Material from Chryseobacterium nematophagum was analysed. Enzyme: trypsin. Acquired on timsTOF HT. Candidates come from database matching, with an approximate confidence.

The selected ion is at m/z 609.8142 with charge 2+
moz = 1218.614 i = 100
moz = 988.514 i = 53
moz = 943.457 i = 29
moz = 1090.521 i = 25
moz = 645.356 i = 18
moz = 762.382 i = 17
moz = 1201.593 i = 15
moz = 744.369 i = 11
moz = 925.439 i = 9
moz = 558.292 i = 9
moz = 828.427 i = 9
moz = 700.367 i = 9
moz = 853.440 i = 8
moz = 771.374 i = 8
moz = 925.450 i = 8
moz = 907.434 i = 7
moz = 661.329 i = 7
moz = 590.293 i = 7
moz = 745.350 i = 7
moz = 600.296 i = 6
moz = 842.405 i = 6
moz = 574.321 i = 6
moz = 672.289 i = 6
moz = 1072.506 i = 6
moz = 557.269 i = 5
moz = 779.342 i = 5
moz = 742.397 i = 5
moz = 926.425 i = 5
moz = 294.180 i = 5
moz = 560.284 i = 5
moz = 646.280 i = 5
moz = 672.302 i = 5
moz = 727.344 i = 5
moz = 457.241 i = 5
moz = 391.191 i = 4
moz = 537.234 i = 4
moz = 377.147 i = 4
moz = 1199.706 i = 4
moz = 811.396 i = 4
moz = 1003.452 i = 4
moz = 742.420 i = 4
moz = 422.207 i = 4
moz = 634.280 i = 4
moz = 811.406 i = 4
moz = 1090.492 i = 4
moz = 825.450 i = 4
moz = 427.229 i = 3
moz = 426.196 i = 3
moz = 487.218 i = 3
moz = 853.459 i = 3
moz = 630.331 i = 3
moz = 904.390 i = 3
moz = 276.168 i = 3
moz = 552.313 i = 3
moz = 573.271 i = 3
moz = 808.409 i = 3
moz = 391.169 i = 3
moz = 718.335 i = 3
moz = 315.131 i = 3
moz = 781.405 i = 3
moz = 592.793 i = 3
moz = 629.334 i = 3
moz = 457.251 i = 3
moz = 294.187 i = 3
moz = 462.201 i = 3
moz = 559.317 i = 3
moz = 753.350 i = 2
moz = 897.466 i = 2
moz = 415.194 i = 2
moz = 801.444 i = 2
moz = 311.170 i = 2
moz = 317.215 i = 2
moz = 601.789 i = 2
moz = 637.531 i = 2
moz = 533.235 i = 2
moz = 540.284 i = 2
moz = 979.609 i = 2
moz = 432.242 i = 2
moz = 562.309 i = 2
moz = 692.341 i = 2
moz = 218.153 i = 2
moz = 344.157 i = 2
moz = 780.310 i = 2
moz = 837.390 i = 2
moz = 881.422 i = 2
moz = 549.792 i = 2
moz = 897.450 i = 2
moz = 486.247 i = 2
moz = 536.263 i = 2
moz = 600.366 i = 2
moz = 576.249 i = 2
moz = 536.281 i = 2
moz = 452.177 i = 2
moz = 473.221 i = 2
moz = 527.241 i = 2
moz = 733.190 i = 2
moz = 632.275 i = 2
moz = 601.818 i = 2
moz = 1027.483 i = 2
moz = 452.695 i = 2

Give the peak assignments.
294.18: y2, 457.24: y3, 558.29: y4, 629.33: y5, 700.37: y6, 828.43: y7, 943.46: y8, 1090.52: y9, 276.17: b2, 391.19: b3, 590.29: b5, 661.33: b6, 762.38: b7, 925.44: b8, 1072.51: b9, 540.28: y4-H2O, 811.40: y7-NH3, 926.43: y8-NH3, 573.27: b5-NH3, 744.37: b7-H2O, 745.35: b7-NH3, 907.43: b8-H2O, 897.45: a8, 1218.61: precursor, 315.13: int(DQA), 462.20: int(FDQA)

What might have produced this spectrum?
1. KFDQAATYFK, probability 0.99